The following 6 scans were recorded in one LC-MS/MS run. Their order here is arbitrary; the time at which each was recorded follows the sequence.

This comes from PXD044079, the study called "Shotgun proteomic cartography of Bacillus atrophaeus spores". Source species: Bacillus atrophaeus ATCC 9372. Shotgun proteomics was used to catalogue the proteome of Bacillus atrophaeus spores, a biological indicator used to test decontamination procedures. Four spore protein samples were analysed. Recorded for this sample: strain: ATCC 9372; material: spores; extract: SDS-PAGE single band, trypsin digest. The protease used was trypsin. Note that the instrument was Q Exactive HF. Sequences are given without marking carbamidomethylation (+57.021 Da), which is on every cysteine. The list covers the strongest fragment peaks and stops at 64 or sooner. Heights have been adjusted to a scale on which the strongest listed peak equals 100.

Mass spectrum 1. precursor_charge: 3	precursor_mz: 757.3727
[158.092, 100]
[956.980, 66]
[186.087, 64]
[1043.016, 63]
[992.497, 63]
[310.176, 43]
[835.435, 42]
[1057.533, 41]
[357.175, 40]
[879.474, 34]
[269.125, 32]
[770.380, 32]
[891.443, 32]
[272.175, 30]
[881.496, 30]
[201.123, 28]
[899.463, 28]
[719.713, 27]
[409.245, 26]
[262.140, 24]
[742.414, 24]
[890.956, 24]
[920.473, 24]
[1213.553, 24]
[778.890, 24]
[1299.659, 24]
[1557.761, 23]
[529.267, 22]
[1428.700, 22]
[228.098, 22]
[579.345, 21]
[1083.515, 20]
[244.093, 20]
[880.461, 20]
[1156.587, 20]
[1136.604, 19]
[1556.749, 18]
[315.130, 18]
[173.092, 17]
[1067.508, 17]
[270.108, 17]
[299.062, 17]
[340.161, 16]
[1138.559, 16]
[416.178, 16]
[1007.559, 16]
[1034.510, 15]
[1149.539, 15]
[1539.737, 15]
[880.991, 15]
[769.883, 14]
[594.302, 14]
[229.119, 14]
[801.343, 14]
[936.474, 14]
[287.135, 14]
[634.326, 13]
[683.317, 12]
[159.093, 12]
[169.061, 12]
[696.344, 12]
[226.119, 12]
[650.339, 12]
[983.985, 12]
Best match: NATADQIQEYEKHYGIVYK
Match confidence: firm
Labelled peaks: 158.092 -> a(2)+; 169.061 -> b(2)-NH3+; 173.092 -> int AT; 186.087 -> b(2)+; 244.093 -> int DQ; 269.125 -> b(3)-H2O+; 270.108 -> b(3)-NH3+; 287.135 -> b(3)+; 310.176 -> y(2)+; 315.130 -> int ADQ; 340.161 -> b(4)-H2O+; 409.245 -> y(3)+; 416.178 -> int TADQ; 579.345 -> y(5)+; 650.339 -> y(10)++; 742.414 -> y(6)+; 769.883 -> y(12)-H2O++; 770.380 -> y(12)-NH3++; 778.890 -> y(12)++; 835.435 -> y(13)++; 879.474 -> y(7)+; 890.956 -> y(14)-NH3++; 899.463 -> y(14)++; 956.980 -> y(15)++; 983.985 -> y(16)-NH3++; 992.497 -> y(16)++; 1007.559 -> y(8)+; 1034.510 -> y(17)-NH3++; 1043.016 -> y(17)++; 1136.604 -> y(9)+; 1299.659 -> y(10)+; 1428.700 -> y(11)+; 1539.737 -> y(12)-NH3+
Likely interfering peptide: DIQVHETLMAIDK [z=2] - 229.119 -> b(2)+; 262.140 -> y(2)+; 357.175 -> b(3)+; 920.473 -> y(8)+; 936.474 -> b(8)+; 1057.533 -> y(9)+; 1138.559 -> b(10)+
RT: 82.0 min

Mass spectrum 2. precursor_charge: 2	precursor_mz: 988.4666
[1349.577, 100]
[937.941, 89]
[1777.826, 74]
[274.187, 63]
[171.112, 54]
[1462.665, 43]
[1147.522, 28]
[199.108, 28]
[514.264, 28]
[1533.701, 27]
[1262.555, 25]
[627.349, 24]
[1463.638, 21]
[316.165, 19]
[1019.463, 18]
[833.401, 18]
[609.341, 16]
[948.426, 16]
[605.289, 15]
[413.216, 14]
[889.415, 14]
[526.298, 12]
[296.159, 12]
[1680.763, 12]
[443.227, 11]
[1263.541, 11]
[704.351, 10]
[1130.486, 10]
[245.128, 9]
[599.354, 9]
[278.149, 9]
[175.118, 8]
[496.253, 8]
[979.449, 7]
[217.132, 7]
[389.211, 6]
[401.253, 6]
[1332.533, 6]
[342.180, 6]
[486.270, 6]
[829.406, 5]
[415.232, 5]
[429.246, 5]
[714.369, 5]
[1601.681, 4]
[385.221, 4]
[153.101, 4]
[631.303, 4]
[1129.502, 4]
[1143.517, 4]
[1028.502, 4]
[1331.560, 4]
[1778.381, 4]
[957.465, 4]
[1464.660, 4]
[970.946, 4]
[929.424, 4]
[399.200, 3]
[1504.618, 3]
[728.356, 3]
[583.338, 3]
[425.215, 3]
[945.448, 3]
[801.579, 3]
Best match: TPPFAISDQADEVSEDVR
Match confidence: firm
Labelled peaks: 171.112 -> a(2)+; 175.118 -> y(1)+; 199.108 -> b(2)+; 217.132 -> int PF-CO; 245.128 -> int PF; 274.187 -> y(2)+; 278.149 -> b(3)-H2O+; 296.159 -> b(3)+; 316.165 -> int PFA; 342.180 -> int PPF; 389.211 -> y(3)+; 413.216 -> int PPFA; 415.232 -> a(4)+; 425.215 -> b(4)-H2O+; 429.246 -> int PFAI; 443.227 -> b(4)+; 486.270 -> a(5)+; 496.253 -> b(5)-H2O+; 514.264 -> b(5)+; 526.298 -> int PPFAI; 599.354 -> a(6)+; 605.289 -> y(5)+; 609.341 -> b(6)-H2O+; 627.349 -> b(6)+; 631.303 -> int PFAISD; 704.351 -> y(6)+; 829.406 -> b(8)+; 833.401 -> y(7)+; 889.415 -> y(16)++; 929.424 -> y(17)-NH3++; 937.941 -> y(17)++; 948.426 -> y(8)+; 957.465 -> b(9)+; 979.449 -> parent-H2O++; 1019.463 -> y(9)+; 1028.502 -> b(10)+; 1129.502 -> y(10)-H2O+; 1130.486 -> y(10)-NH3+; 1147.522 -> y(10)+; 1262.555 -> y(11)+; 1331.560 -> y(12)-H2O+; 1349.577 -> y(12)+; 1462.665 -> y(13)+; 1533.701 -> y(14)+; 1680.763 -> y(15)+; 1777.826 -> y(16)+
RT: 94.5 min

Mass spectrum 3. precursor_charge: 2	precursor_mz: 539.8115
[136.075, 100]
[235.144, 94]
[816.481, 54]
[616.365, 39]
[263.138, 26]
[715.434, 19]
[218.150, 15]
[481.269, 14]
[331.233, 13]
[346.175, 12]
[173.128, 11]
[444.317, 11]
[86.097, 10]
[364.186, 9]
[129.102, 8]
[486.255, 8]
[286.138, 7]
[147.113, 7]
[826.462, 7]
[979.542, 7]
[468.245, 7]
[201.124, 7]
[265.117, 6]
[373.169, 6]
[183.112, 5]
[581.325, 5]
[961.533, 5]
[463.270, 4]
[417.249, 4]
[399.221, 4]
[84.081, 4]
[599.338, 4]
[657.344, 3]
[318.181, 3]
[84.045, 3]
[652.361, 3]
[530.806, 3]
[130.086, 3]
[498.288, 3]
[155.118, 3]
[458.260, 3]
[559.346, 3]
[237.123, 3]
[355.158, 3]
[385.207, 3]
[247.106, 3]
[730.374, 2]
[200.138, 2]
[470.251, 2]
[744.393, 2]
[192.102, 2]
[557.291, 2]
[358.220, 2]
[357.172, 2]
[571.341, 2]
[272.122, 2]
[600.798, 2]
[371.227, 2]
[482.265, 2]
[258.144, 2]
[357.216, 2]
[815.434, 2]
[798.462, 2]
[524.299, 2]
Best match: VYTVGDIIAK
Match confidence: firm
Labelled peaks: 84.081 -> K-NH3 immonium; 86.097 -> L/I immonium; 129.102 -> y(1)-H2O+; 130.086 -> y(1)-NH3+; 136.075 -> Y immonium; 147.113 -> y(1)+; 200.138 -> y(2)-H2O+; 201.124 -> y(2)-NH3+; 218.150 -> y(2)+; 235.144 -> a(2)+; 237.123 -> int YT-CO; 247.106 -> int YT-H2O; 258.144 -> int TVG; 263.138 -> b(2)+; 265.117 -> int YT; 272.122 -> int VGD; 286.138 -> int GDI; 331.233 -> y(3)+; 346.175 -> b(3)-H2O+; 358.220 -> y(7)++; 364.186 -> b(3)+; 373.169 -> int TVGD; 385.207 -> int VGDI; 399.221 -> int GDII; 444.317 -> y(4)+; 481.269 -> y(9)-H2O++; 530.806 -> parent-H2O++; 559.346 -> y(5)+; 599.338 -> y(6)-NH3+; 616.365 -> y(6)+; 715.434 -> y(7)+; 730.374 -> b(7)-H2O+; 816.481 -> y(8)+; 961.533 -> y(9)-H2O+; 979.542 -> y(9)+
RT: 81.8 min

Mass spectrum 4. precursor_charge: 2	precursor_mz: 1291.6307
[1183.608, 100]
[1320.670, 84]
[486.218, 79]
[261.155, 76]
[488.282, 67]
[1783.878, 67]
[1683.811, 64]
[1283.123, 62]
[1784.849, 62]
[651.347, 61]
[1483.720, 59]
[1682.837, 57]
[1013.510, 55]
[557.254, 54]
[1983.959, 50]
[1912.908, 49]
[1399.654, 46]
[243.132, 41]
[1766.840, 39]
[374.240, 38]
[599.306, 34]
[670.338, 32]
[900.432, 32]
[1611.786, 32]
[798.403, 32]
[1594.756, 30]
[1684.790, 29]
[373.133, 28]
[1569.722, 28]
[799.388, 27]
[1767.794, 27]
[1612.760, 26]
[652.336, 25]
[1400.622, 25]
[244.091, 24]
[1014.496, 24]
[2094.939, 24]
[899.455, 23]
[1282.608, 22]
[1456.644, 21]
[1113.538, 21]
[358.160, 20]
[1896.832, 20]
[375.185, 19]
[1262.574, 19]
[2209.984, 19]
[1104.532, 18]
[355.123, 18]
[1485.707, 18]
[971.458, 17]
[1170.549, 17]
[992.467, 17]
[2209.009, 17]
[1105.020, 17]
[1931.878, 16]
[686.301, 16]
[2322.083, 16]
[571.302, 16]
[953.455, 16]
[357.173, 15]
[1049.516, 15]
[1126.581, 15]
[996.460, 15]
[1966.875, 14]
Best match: IEDQLAETAQYHGINTFYNLNK
Match confidence: firm
Labelled peaks: 243.132 -> b(2)+; 244.091 -> int DQ; 261.155 -> y(2)+; 355.123 -> int EDQ-H2O; 357.173 -> int DQL; 358.160 -> b(3)+; 373.133 -> int EDQ; 374.240 -> y(3)+; 486.218 -> b(4)+; 488.282 -> y(4)+; 599.306 -> b(5)+; 651.347 -> y(5)+; 652.336 -> b(6)-H2O+; 670.338 -> b(6)+; 798.403 -> y(6)+; 799.388 -> b(7)+; 899.455 -> y(7)+; 900.432 -> b(8)+; 953.455 -> b(9)-H2O+; 971.458 -> b(9)+; 992.467 -> y(17)++; 996.460 -> y(8)-NH3+; 1013.510 -> y(8)+; 1104.532 -> y(19)-NH3++; 1105.020 -> b(19)++; 1126.581 -> y(9)+; 1170.549 -> y(20)++; 1183.608 -> y(10)+; 1262.574 -> b(11)+; 1282.608 -> parent-H2O++; 1283.123 -> parent-NH3++; 1320.670 -> y(11)+; 1399.654 -> b(12)+; 1456.644 -> b(13)+; 1483.720 -> y(12)+; 1594.756 -> y(13)-NH3+; 1611.786 -> y(13)+; 1682.837 -> y(14)+; 1683.811 -> b(15)+; 1766.840 -> b(16)-H2O+; 1767.794 -> b(16)-NH3+; 1783.878 -> y(15)+; 1784.849 -> b(16)+; 1912.908 -> y(16)+; 1931.878 -> b(17)+; 1983.959 -> y(17)+; 2094.939 -> b(18)+; 2209.009 -> b(19)+; 2322.083 -> b(20)+
RT: 99.8 min

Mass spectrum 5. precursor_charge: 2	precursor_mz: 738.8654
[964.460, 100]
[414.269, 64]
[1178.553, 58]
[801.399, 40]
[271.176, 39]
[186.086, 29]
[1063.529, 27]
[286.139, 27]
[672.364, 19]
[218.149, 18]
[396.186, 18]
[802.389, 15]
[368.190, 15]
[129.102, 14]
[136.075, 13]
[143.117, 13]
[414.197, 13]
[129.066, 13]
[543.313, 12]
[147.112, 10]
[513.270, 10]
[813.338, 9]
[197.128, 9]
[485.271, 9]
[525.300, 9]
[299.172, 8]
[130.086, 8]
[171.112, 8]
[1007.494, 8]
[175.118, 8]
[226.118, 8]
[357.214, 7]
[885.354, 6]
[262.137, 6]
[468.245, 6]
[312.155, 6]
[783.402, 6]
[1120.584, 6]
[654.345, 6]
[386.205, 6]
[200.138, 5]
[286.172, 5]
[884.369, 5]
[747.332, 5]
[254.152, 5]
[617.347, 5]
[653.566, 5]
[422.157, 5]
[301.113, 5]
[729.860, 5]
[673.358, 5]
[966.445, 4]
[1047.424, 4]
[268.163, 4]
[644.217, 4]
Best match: GAGLDVYEEEPVAK
Match confidence: firm
Labelled peaks: 129.066 -> b(2)+; 129.102 -> y(1)-H2O+; 130.086 -> y(1)-NH3+; 136.075 -> Y immonium; 143.117 -> int GL-CO; 147.112 -> y(1)+; 171.112 -> int GL; 186.086 -> b(3)+; 197.128 -> int PV; 200.138 -> y(2)-H2O+; 218.149 -> y(2)+; 268.163 -> int PVA; 271.176 -> a(4)+; 286.139 -> int GLD; 299.172 -> b(4)+; 386.205 -> a(5)+; 396.186 -> b(5)-H2O+; 414.197 -> b(5)+; 414.269 -> y(4)+; 422.157 -> int YEE; 485.271 -> a(6)+; 513.270 -> b(6)+; 525.300 -> y(5)-H2O+; 543.313 -> y(5)+; 654.345 -> y(6)-H2O+; 672.364 -> y(6)+; 729.860 -> parent-H2O++; 801.399 -> y(7)+; 964.460 -> y(8)+; 1063.529 -> y(9)+; 1178.553 -> y(10)+
RT: 73.2 min

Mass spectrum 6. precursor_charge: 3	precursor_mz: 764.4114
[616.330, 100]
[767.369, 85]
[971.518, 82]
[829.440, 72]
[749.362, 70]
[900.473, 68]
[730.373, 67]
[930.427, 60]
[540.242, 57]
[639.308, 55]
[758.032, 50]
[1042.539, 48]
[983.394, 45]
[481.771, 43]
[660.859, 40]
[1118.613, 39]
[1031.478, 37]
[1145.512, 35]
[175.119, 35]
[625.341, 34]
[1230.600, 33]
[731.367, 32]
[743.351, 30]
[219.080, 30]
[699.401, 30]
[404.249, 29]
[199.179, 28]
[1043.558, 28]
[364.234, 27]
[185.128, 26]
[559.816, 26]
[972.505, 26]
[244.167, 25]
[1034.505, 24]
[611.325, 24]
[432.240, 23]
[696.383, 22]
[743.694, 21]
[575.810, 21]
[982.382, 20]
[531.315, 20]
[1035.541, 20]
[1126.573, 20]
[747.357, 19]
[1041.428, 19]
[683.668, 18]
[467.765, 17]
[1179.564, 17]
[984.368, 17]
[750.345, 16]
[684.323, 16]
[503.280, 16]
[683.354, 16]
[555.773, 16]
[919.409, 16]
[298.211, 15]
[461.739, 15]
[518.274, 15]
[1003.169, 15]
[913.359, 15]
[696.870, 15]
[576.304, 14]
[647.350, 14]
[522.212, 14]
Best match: ALKDHQVAVVGMAAAVNPDTGVK
Match confidence: firm
Labelled peaks: 185.128 -> b(2)+; 404.249 -> y(4)+; 432.240 -> b(8)++; 481.771 -> b(9)++; 531.315 -> b(10)++; 559.816 -> b(11)++; 616.330 -> y(6)+; 625.341 -> b(12)++; 660.859 -> b(13)++; 696.383 -> b(14)++; 730.373 -> y(7)+; 829.440 -> y(8)+; 900.473 -> y(9)+; 971.518 -> y(10)+; 1042.539 -> y(11)+; 1118.613 -> b(11)+; 1230.600 -> y(13)+
RT: 71.5 min